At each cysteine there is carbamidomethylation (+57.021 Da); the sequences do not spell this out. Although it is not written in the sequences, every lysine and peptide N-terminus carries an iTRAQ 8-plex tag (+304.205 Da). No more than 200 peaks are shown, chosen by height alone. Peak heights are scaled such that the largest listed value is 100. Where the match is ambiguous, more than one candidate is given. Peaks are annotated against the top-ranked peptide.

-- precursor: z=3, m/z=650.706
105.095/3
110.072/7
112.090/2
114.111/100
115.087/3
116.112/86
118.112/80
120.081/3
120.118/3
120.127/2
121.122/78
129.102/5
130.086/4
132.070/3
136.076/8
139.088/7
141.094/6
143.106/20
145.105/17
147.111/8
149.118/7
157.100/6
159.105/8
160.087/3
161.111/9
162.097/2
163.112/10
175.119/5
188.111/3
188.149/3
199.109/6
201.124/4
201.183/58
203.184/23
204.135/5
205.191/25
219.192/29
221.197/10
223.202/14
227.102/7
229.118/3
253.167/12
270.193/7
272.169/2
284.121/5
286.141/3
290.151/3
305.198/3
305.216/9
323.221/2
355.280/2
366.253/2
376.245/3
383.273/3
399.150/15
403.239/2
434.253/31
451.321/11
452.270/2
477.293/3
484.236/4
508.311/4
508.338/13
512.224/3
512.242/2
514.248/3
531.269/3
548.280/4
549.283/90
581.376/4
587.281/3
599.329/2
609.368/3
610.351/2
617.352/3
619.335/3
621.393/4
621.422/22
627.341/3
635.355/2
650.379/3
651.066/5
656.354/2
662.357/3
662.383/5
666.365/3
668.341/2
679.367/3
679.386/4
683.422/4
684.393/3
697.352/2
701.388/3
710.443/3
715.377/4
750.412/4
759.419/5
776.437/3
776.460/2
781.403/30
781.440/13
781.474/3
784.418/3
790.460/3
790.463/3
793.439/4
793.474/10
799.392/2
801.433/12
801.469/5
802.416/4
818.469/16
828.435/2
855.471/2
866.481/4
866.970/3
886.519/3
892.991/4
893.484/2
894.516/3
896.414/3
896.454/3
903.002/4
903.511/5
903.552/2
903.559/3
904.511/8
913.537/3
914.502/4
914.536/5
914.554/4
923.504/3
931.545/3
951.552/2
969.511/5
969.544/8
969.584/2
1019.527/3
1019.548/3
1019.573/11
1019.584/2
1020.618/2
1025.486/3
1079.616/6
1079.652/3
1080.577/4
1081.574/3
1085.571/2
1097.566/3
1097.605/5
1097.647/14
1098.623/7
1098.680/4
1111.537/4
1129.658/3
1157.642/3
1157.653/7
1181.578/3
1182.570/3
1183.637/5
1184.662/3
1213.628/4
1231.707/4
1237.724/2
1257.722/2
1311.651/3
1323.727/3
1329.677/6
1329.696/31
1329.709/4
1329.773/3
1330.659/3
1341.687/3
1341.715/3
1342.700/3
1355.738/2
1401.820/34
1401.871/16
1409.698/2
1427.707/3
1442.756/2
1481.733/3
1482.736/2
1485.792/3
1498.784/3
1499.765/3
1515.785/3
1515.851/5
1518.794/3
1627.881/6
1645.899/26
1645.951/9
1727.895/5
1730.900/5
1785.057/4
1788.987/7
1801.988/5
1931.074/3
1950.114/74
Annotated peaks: y1 (451.321) | y2 (508.338) | y3 (621.422) | y5 (793.474) | y7 (1019.573) | y10 (1401.820) | b1 (434.253) | b2 (549.283) | b3 (662.357) | b4 (818.469) | b5 (931.545) | b7 (1157.653) | b9 (1329.696) | b10 (1442.756) | b11^2+ (750.412) | y5-NH3 (776.437) | y6-H2O (904.511) | b2-H2O (531.269) | b4-NH3 (801.433) | b5-H2O (913.537) | b5-NH3 (914.536) | b8-NH3^2+ (599.329) | b9-H2O^2+ (656.354) | a5 (903.559) | a7 (1129.658) | prec (1950.114) | internal-GDL (286.141) | internal-PEGD (399.150) | cleaved tag (305.216) | reporter (114.111) | reporter (116.112) | reporter (118.112) | reporter (120.118) | reporter (121.122)
Proposed sequence: EDLRLPEGDLGK
Match confidence: secure
Alternatives: none
PTMs: only the fixed ones; Backbone bonds with an ion: 9 of 11; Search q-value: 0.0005; Neutral mass: 1949.096 Da; Order not shown by the fragments: P6-E7, G8-D9

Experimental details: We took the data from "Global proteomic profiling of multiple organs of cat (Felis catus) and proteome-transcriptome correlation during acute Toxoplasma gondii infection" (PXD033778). Source species: Felis catus. Digestion: trypsin. The spectra were recorded on TripleTOF 5600.